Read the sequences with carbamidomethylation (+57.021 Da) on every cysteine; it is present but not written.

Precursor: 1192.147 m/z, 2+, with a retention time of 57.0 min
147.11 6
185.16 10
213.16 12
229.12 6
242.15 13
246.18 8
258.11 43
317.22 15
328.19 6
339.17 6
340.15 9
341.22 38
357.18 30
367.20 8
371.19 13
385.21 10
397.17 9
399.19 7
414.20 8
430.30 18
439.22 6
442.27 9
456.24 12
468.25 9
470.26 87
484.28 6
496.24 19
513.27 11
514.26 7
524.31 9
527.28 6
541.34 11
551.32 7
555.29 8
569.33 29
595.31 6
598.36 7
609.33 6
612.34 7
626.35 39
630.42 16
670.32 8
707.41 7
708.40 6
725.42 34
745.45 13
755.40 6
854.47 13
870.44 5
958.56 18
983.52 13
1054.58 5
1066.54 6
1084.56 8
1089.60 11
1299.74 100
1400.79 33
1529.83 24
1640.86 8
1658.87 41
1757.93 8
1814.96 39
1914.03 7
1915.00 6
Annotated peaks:
- 147.11: y1
- 185.16: a2
- 213.16: b2
- 229.12: int EV
- 242.15: int IQ
- 246.18: y2
- 258.11: int QE
- 317.22: y3
- 339.17: int QEV-H2O
- 341.22: b3
- 357.18: int QEV
- 371.19: int IQE
- 385.21: int EVGV
- 414.20: int QEVG
- 430.30: y4
- 442.27: a4
- 470.26: b4
- 541.34: a5
- 551.32: b5-H2O
- 569.33: b5
- 598.36: a6
- 609.33: b6-NH3
- 626.35: b6
- 630.42: y6
- 670.32: int PLMNVD
- 707.41: b7-H2O
- 708.40: b7-NH3
- 725.42: b7
- 745.45: y7
- 854.47: b8
- 958.56: y9
- 983.52: b9
- 1066.54: b10-H2O
- 1089.60: y10
- 1299.74: y12
- 1400.79: y13
- 1529.83: y14
- 1640.86: y15-H2O
- 1658.87: y15
- 1757.93: y16
- 1814.96: y17
- 1914.03: y18
Interpretation: VIQEVGVEETPLMNVDSILAVK (confidence 0.99)
PTMs: none | Molecular formula: C105H179N25O35S | Calculated monoisotopic mass: 2382.2716 Da | Source protein: Interferon alpha-21 (IFNA21, P01568) | Position in protein: 123-144 | Taxon: Homo sapiens | Measured neutral mass: 2382.279 Da

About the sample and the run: The sample analysed here came from Homo sapiens. Fragmentation = HCD.